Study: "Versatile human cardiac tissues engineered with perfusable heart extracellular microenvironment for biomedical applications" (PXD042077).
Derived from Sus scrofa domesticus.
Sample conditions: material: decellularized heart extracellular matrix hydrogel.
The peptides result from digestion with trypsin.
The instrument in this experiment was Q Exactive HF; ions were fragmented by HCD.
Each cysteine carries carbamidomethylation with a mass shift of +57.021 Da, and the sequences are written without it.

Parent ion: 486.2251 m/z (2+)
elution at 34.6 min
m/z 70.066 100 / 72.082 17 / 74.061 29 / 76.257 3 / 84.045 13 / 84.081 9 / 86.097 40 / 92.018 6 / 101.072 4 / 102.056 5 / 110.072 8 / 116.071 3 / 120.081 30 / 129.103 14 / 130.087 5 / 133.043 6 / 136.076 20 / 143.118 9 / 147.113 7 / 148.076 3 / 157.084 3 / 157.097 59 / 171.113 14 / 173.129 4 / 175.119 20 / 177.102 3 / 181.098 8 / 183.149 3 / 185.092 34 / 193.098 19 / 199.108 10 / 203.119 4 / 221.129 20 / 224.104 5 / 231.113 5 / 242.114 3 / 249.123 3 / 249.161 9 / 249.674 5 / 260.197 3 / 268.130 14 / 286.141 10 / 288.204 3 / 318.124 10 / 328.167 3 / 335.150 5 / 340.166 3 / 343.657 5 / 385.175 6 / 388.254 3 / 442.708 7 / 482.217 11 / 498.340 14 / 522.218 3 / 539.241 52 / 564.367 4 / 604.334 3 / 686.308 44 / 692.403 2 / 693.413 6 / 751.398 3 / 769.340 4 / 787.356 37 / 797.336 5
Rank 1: SPTFGFCR
Match confidence: firm
Modifications: only the fixed ones | Calculated monoisotopic mass: 970.4331 Da | Precursor mass error: +2.6 ppm | Explained intensity: 67% | Precursor neutral mass: 970.436 Da | Residues the ladder does not order: none
Marked peaks: 70.066 -> imm(P), 74.061 -> imm(T), 120.081 -> imm(F), 133.043 -> imm(C(cam)), 157.097 -> a2, 171.113 -> int(PT-CO), 175.119 -> y1, 181.098 -> int(PT-H2O), 185.092 -> b2, 199.108 -> int(PT), 221.129 -> int(TF-CO), 231.113 -> int(TF-H2O), 249.123 -> int(TF), 268.130 -> b3-H2O, 286.141 -> b3, 318.124 -> y2-NH3, 335.150 -> y2, 343.657 -> y5++, 385.175 -> y6-H2O++, 442.708 -> y7++, 482.217 -> y3, 522.218 -> y4-NH3, 539.241 -> y4, 686.308 -> y5, 769.340 -> y6-H2O, 787.356 -> y6, 797.336 -> b7